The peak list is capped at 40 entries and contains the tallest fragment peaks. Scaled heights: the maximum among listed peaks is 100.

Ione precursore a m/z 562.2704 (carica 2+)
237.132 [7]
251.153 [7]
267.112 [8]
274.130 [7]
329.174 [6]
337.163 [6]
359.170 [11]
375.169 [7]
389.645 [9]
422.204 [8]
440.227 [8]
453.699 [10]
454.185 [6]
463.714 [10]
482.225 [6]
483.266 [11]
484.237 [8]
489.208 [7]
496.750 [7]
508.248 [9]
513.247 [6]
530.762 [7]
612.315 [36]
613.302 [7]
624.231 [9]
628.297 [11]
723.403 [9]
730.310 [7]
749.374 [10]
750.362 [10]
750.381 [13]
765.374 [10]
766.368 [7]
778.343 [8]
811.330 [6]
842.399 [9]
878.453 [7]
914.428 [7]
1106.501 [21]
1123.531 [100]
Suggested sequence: M(+15.99)NIHEHQAK
Estimated confidence: secure
PTMs: oxidation on M1 | Monoisotopic mass: 1122.5240 Da | Explained intensity: 41% | Bond coverage: 6 of 8 | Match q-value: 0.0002 | Protein: Succinate--CoA ligase [ADP-forming] subunit beta (sucC, B8GYZ1) | Residues: 1-9 | Order not fixed by the main ion series: M1-I3
What each peak is: [(375.169, "b3"), (453.699, "b7^2"), (483.266, "y4"), (489.208, "b8^2"), (612.315, "y5"), (749.374, "y6"), (778.343, "b6"), (1123.531, "parent")]

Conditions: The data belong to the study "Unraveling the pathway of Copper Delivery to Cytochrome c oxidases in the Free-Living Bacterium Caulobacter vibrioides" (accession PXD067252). The sample analysed here came from Caulobacter vibrioides NA1000. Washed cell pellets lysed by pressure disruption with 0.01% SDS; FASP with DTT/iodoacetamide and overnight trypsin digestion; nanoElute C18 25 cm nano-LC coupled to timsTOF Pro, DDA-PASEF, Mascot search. enzyme=trypsin. Measurements were performed with timsTOF Pro as the instrument.